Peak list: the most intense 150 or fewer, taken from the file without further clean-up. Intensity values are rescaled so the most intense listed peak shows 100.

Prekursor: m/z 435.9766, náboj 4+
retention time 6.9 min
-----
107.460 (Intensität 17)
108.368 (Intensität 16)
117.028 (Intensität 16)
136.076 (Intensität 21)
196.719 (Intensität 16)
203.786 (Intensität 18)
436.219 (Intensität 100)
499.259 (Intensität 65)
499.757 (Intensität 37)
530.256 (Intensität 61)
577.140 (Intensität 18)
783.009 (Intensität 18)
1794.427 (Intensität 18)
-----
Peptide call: YKRPPM[Oxidation]AHLTPEER
Confidence: possible, 60%
Runners-up: none of these, possible, 40%
Neutral mass: 1739.877 Da
Matched peaks: Y immonium at 136.076 | b(8)^2 at 499.259 | b(8)^2+i at 499.757 | y(4) at 530.256

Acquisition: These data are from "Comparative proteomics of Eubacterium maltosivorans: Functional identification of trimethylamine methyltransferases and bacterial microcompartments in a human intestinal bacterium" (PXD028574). Species: Eubacterium maltosivorans. Sample details: material: cells; medium: basal medium with 2.5 g/L peptone and 2.5 g/L yeast extract; treatment: carnitine; dose: 20 mM; time: late exponential phase. Protease used: trypsin. The fragmentation method was HCD, and the measurements were made on Orbitrap Exploris 480.